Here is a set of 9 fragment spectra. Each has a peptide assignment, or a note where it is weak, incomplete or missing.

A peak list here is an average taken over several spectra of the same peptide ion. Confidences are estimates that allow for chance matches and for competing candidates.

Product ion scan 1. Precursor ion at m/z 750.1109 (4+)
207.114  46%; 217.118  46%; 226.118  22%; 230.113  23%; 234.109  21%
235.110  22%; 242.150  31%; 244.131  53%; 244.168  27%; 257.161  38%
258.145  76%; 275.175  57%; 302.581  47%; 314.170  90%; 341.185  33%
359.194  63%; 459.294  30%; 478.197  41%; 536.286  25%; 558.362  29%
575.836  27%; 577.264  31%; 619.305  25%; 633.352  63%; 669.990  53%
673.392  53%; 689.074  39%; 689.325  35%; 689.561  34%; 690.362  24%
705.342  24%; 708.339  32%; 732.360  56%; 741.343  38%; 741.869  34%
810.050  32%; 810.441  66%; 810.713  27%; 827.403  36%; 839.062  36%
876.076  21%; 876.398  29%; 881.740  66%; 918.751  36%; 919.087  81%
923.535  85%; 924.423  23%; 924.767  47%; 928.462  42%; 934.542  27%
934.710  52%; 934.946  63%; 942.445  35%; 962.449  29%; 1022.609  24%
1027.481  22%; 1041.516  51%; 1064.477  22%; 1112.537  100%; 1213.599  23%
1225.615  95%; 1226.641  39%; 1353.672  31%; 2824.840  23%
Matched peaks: {"705.34": "y6+", "732.36": "y12++", "669.99": "y17+++", "708.34": "y18+++ +D", "810.05": "y21+++ +GTF", "839.06": "y22+++ +S", "881.74": "y23+++ +Q", "924.42": "y24+++ +Q", "258.15": "y2-H2O+", "244.13": "y4-NH3++", "924.77": "y24+++ M+1"}
Assignment: LLQQSGTFDSRAETQERVMDSNDLEK
Est. probability: 90%
Calculated monoisotopic mass: 2996.4145 Da
Share of listed intensity explained: 19%
Bond coverage: 8 of 25
Protein's organism: Escherichia coli

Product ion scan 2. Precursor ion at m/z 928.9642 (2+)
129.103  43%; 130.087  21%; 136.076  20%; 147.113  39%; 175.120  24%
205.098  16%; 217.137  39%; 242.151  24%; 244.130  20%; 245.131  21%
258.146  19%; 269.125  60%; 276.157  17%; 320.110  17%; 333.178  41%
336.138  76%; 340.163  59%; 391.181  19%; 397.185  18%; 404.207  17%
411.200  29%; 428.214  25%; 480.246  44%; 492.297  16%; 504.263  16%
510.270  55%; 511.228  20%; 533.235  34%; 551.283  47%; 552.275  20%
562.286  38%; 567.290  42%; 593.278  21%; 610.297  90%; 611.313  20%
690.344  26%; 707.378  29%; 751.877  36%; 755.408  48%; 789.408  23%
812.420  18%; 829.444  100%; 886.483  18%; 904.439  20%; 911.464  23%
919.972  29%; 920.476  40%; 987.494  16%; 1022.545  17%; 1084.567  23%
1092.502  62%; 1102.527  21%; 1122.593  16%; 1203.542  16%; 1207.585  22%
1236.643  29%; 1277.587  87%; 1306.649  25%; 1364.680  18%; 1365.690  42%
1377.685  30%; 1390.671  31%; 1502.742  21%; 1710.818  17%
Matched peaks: {"147.11": "y1+ +K", "276.16": "y2+ +E", "333.18": "y3+ +G", "480.25": "y4+ +F", "551.28": "y5+ +A", "707.38": "y7+ +GV", "1102.53": "y10+ +TMY", "755.41": "b7+", "987.49": "b9+ +TM", "1207.59": "b11+ +YG", "1306.65": "b12+ +V", "1377.69": "b13+ +A", "1710.82": "b16+ +FGE", "129.10": "y1-H2O+", "130.09": "y1-NH3+", "258.15": "y2-H2O+", "690.34": "y7-NH3+", "136.08": "immonium Y"}
Assignment: LRDVGVDTMYGVAFGEK
Est. probability: 99%
Calculated monoisotopic mass: 1855.9138 Da
Share of listed intensity explained: 26%
Bond coverage: 9 of 16

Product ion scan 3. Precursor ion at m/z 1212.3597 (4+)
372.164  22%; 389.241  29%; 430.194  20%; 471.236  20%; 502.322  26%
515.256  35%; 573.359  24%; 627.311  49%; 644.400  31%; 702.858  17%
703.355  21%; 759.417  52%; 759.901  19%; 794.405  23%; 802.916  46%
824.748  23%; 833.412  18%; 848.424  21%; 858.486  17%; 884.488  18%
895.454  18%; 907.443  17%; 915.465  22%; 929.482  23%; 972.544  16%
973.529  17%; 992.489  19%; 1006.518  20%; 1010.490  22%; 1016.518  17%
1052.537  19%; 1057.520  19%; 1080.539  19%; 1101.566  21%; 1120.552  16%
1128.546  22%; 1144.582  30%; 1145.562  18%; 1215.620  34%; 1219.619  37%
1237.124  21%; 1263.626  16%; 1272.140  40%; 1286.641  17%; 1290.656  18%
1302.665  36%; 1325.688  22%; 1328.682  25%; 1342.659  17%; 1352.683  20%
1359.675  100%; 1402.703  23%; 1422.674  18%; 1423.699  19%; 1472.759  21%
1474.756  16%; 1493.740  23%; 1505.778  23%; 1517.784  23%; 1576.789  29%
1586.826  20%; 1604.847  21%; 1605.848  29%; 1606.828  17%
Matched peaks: {"389.24": "y3+ +LEK", "502.32": "y4+ +L", "573.36": "y5+ +A", "644.40": "y6+ +A", "759.42": "y7+ +N(deam)", "858.49": "y8+ +V", "972.54": "y9+ +N", "1101.57": "y10+ +E", "1215.62": "y11+ +N", "1302.67": "y12+ +S", "1359.68": "y13+ +G", "1472.76": "y14+ +L", "992.49": "b8+", "1120.55": "b9+ +Q", "1219.62": "b10+ +V", "1290.66": "b11+ +A", "702.86": "b12++ +N", "1517.78": "b13+ +L", "1604.85": "b14+ +S", "802.92": "b14++", "915.47": "b16++ +PQ", "1237.12": "b22++", "1402.70": "b25++ +AIF", "1342.66": "y13-NH3+", "1272.14": "y25-NH3++", "1586.83": "b14-H2O+", "794.41": "b14-NH3++", "1006.52": "b18-H2O++", "1263.63": "b23-H2O++", "1493.74": "b27-H2O++", "703.36": "b12++ M+1", "1605.85": "b14+ M+1", "1606.83": "b14+ M+2"}
Assignment: LQEHFTVHQVANLSPQTVEQN(deam)AAIFAEAEGLLGSNENVN(deam)AALLEK
Est. probability: 95%
Calculated monoisotopic mass: 4845.4097 Da
Share of listed intensity explained: 57%
Bond coverage: 22 of 44
Protein's organism: Escherichia coli

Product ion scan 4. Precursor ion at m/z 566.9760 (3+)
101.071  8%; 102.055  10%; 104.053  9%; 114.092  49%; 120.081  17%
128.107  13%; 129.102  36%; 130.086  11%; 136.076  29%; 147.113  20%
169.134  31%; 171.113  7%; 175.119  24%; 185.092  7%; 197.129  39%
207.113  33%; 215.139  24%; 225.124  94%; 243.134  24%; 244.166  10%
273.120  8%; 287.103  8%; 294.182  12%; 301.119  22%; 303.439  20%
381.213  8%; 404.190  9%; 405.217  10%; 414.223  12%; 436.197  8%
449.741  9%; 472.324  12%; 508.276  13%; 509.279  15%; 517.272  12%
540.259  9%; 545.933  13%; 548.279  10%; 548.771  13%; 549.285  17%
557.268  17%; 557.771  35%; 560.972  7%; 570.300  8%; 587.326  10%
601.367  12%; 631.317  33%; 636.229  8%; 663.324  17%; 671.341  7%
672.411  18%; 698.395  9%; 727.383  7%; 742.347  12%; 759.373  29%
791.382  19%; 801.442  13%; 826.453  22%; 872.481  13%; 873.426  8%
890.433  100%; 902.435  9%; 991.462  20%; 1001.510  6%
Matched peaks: {"175.12": "y1+ +R", "472.32": "y4+ +ALL", "601.37": "y5+ +E", "672.41": "y6+ +A", "801.44": "y7+ +E", "872.48": "y8+ +A", "570.30": "b5+", "698.40": "b6+ +K", "414.22": "b7++ +E", "449.74": "b8++ +A", "405.22": "b7-H2O++", "560.97": "p-H2O+++", "102.06": "immonium E"}
Assignment: LRENGKEAEAEALLR
Est. probability: 90%
Calculated monoisotopic mass: 1697.9060 Da
Share of listed intensity explained: 13%
Bond coverage: 8 of 14

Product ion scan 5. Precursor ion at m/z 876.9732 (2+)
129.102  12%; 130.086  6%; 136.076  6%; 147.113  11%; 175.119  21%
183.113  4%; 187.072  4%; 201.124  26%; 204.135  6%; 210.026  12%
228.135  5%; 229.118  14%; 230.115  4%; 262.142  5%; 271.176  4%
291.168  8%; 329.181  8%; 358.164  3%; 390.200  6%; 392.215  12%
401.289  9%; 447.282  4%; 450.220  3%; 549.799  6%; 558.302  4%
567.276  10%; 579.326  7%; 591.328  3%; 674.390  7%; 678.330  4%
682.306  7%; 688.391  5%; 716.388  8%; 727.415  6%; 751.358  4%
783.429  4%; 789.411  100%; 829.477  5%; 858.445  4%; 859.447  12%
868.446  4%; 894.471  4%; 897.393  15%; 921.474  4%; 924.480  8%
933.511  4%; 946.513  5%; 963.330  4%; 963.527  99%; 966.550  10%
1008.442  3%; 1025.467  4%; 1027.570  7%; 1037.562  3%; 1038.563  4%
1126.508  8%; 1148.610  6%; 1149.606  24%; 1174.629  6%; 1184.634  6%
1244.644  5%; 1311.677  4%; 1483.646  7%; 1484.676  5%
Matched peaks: {"147.11": "y1+ +K", "204.14": "y2+ +G", "291.17": "y3+ +S", "392.22": "y4+ +T", "924.48": "y10+", "1037.56": "y11+ +L", "1174.63": "y12+ +H", "1311.68": "y13+ +H", "228.14": "b2+ +LN", "329.18": "b3+ +T", "579.33": "b5+ +LH", "716.39": "b6+ +H", "829.48": "b7+ +L", "558.30": "b11++", "129.10": "y1-H2O+", "130.09": "y1-NH3+", "390.20": "y8-NH3++", "1244.64": "b12-H2O+", "688.39": "a6+", "1038.56": "y11+ M+1"}
Assignment: LNTLHHLGAGTFVTSGK
Est. probability: 99%
Calculated monoisotopic mass: 1751.9319 Da
Share of listed intensity explained: 21%
Bond coverage: 11 of 16
Protein's organism: Escherichia coli

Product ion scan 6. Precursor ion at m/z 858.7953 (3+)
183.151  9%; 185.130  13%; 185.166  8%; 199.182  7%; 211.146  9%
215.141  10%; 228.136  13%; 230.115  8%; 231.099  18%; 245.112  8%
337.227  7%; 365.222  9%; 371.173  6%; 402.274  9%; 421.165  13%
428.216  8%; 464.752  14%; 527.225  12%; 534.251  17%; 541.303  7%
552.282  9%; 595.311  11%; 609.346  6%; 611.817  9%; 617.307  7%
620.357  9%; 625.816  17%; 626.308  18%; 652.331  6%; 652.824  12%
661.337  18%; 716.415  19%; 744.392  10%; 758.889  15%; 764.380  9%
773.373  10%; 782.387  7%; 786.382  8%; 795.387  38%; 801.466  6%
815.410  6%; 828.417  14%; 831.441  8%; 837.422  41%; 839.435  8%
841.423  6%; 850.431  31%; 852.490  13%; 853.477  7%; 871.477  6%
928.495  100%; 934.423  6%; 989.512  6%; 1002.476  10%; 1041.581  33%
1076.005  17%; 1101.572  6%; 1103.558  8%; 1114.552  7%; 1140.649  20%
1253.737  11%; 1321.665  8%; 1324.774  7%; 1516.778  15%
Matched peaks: {"402.27": "y4+", "716.42": "y6+ +WQ", "831.44": "y7+ +D", "928.50": "y8+ +P", "464.75": "y8++", "1041.58": "y9+ +L", "1140.65": "y10+ +V", "1253.74": "y11+ +L", "1324.77": "y12+ +A", "228.14": "b2+ +LN", "989.51": "b8+", "1103.56": "b9+ +N", "552.28": "b9++", "625.82": "b10++ +F", "1321.67": "b11+ +A", "661.34": "b11++", "617.31": "b10-NH3++", "652.33": "b11-H2O++", "652.82": "b11-NH3++", "183.15": "internal-LP-CO", "185.13": "internal-AL", "211.15": "internal-LP", "231.10": "internal-TE", "371.17": "internal-QQN", "527.23": "internal-PDWQ", "626.31": "internal-PDWQV"}
Assignment: LNTEKFQQNFALVLPDWQVGVK
Est. probability: 99%
Calculated monoisotopic mass: 2573.3642 Da
Share of listed intensity explained: 49%
Bond coverage: 11 of 21
Protein's organism: Escherichia coli

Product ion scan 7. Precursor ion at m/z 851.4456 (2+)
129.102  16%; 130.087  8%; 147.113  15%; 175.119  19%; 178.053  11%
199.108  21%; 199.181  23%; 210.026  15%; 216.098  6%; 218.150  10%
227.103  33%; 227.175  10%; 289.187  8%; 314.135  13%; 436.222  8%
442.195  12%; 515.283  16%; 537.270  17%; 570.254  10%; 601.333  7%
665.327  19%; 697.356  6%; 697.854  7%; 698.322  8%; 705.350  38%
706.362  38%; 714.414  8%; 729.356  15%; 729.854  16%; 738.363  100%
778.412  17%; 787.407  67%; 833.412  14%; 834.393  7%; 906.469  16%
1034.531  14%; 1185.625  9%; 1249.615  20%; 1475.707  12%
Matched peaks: {"147.11": "y1+ +K", "218.15": "y2+ +A", "289.19": "y3+ +A", "436.22": "y4+ +M(ox)", "537.27": "y5+ +T", "665.33": "y6+ +Q", "778.41": "y7+ +I", "906.47": "y8+ +Q", "1034.53": "y9+ +Q", "1249.62": "y11+ +SQ", "1475.71": "y13+ +PE", "738.36": "y13++", "227.18": "b2+ +LL", "129.10": "y1-H2O+", "130.09": "y1-NH3+", "601.33": "y6-CH4SO+", "714.41": "y7-CH4SO+", "1185.63": "y11-CH4SO+", "706.36": "y13-CH4SO++", "729.36": "y13-H2O++", "729.85": "y13-NH3++", "199.18": "a2+", "199.11": "internal-PE-CO", "216.10": "internal-SQ", "227.10": "internal-PE", "314.14": "internal-PES", "442.20": "internal-PESQ", "570.25": "internal-PESQQ"}
Assignment: LLPESQQQIQTM(ox)AAK
Est. probability: 99%
Calculated monoisotopic mass: 1700.8767 Da
Share of listed intensity explained: 71%
Bond coverage: 11 of 14
Protein's organism: Escherichia coli

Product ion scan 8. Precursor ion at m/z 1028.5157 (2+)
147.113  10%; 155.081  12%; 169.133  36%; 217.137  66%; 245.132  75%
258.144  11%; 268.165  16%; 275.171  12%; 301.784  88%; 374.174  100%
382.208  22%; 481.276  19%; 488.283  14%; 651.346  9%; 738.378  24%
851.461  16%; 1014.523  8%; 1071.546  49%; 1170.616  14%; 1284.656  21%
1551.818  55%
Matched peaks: {"147.11": "y1+ +K", "275.17": "y2+ +Q", "488.28": "y4+ +NV", "651.35": "y5+ +Y", "738.38": "y6+ +S", "851.46": "y7+ +L", "1014.52": "y8+ +Y", "1071.55": "y9+ +G", "1170.62": "y10+ +V", "1284.66": "y11+ +N", "1551.82": "y14+ +PGL", "245.13": "b2+ +LM", "374.17": "b3+ +E", "258.14": "y2-NH3+", "217.14": "a2+", "155.08": "internal-PG", "268.17": "internal-PGL", "382.21": "internal-PGLN", "481.28": "internal-PGLNV"}
Assignment: LMEMPGLNVGYLSYNVQK
Est. probability: 99%
Calculated monoisotopic mass: 2055.0169 Da
Share of listed intensity explained: 82%
Bond coverage: 13 of 17
Protein's organism: Escherichia coli

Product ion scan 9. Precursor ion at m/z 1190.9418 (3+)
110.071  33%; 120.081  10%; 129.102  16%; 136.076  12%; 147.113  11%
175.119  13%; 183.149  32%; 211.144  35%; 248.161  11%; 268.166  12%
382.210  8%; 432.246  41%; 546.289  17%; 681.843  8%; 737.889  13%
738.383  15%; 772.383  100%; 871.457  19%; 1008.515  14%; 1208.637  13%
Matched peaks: {"147.11": "y1+ +K", "248.16": "y2+ +T", "432.25": "y4+ +PS", "546.29": "y5+ +N", "772.38": "y7+ +PE", "871.46": "y8+ +V", "1008.52": "y9+ +H", "1208.64": "y11+ +SL", "211.14": "b2+ +LP", "737.89": "b14++", "129.10": "y1-H2O+", "183.15": "a2+", "268.17": "internal-PLG", "382.21": "internal-PLGN", "110.07": "immonium H", "738.38": "b14++ M+1"}
Assignment: LPLGNATQVQHLSDLLN(deam)M(ox)SDVVSLHVPENPSTK
Est. probability: 45%
Other possibilities: LPLGN(deam)ATQVQHLSDLLNM(ox)SDVVSLHVPENPSTK [40%]
Protein's organism: Escherichia coli

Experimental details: Sample species: Escherichia coli. Fragmented using HCD.